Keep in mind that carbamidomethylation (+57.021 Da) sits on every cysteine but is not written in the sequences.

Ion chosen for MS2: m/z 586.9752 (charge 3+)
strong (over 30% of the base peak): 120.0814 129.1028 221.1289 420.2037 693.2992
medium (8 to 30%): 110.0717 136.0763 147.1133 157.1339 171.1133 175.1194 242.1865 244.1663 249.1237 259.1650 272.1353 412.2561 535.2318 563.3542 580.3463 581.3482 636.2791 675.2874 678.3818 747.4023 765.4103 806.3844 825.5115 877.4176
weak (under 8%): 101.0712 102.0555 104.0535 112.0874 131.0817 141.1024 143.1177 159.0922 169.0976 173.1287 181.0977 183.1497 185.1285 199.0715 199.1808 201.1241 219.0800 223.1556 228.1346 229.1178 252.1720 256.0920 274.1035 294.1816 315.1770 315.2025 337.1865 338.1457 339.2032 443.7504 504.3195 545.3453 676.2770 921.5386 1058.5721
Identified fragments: 175.1194 = y1, 420.2037 = y3, 535.2318 = y4, 636.2791 = y5, 693.2992 = y6, 806.3844 = y7, 877.4176 = y8, 272.1353 = y2-17, 675.2874 = y6-18, 676.2770 = y6-17, 338.1457 = y6-18^2+, 563.3542 = b5-18, 678.3818 = b6-18, 765.4103 = b7-18, 102.0555 = a1, 143.1177 = VA-28 internal, 157.1339 = AL-28 internal, 171.1133 = VA internal, 185.1285 = AL internal, 201.1241 = ID-28 internal, 229.1178 = ID internal, 242.1865 = LK internal, 256.0920 = GTD-18 internal, 274.1035 = GTD internal, 104.0535 = M immonium, 112.0874 = R-17 immonium
Top candidate: EPLKIDSVALGTDMNR
P(correct): 90%
Mods: none | Calculated mass: 1757.8982 Da | Mass error: +3.2 ppm | Bonds covered: 7 of 15 | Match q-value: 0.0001 | Source protein: Uncharacterized protein (HMPREF9195_01374, A0AA87TEP2) | Position in protein: 295-310

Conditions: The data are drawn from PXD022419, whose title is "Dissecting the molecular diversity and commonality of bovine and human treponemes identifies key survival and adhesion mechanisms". Protease for the digest: trypsin. Measurements were performed with Q Exactive as the instrument.